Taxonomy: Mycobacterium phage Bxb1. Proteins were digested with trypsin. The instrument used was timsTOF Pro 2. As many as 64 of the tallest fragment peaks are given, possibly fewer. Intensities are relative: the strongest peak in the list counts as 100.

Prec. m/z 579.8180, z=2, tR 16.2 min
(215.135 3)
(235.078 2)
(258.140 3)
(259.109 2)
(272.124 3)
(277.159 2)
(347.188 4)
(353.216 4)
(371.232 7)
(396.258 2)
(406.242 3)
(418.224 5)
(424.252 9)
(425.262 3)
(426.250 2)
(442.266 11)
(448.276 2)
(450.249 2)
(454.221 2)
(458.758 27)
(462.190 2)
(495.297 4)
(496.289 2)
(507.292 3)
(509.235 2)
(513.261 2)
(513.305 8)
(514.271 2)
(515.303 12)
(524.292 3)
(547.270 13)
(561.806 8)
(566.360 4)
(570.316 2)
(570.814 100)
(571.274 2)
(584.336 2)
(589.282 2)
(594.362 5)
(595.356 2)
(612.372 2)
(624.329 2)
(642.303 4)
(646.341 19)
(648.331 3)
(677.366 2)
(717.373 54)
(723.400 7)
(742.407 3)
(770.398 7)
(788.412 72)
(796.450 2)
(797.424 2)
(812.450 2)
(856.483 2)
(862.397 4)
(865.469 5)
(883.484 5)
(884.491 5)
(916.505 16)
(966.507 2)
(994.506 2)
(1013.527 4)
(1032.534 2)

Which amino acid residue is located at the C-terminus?
Lysine, K.

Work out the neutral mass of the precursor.
Neutral mass = 2 × (m/z − 1.00728) = 1157.621 Da.

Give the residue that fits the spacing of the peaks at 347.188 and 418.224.
That is a gap of 71.036, so it matches alanine (A) (residue mass 71.037).

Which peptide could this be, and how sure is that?
ELKAAVEAAEK (0.99)

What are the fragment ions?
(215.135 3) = a2
(235.078 2) = n/a
(258.140 3) = y2-H2O
(259.109 2) = n/a
(272.124 3) = int EAA
(277.159 2) = n/a
(347.188 4) = y3
(353.216 4) = b3-H2O
(371.232 7) = b3
(396.258 2) = n/a
(406.242 3) = n/a
(418.224 5) = y4
(424.252 9) = b4-H2O
(425.262 3) = n/a
(426.250 2) = n/a
(442.266 11) = b4
(448.276 2) = n/a
(450.249 2) = y9-NH3(2+)
(454.221 2) = n/a
(458.758 27) = y9(2+)
(462.190 2) = n/a
(495.297 4) = b5-H2O
(496.289 2) = n/a
(507.292 3) = n/a
(509.235 2) = n/a
(513.261 2) = n/a
(513.305 8) = b5
(514.271 2) = n/a
(515.303 12) = y10(2+)
(524.292 3) = n/a
(547.270 13) = y5
(561.806 8) = n/a
(566.360 4) = n/a
(570.316 2) = n/a
(570.814 100) = p-H2O(2+)
(571.274 2) = n/a
(584.336 2) = n/a
(589.282 2) = n/a
(594.362 5) = b6-H2O
(595.356 2) = n/a
(612.372 2) = b6
(624.329 2) = n/a
(642.303 4) = n/a
(646.341 19) = y6
(648.331 3) = n/a
(677.366 2) = n/a
(717.373 54) = y7
(723.400 7) = b7-H2O
(742.407 3) = n/a
(770.398 7) = y8-H2O
(788.412 72) = y8
(796.450 2) = n/a
(797.424 2) = n/a
(812.450 2) = b8
(856.483 2) = n/a
(862.397 4) = n/a
(865.469 5) = b9-H2O
(883.484 5) = b9
(884.491 5) = b9+i
(916.505 16) = y9
(966.507 2) = n/a
(994.506 2) = b10-H2O
(1013.527 4) = n/a
(1032.534 2) = n/a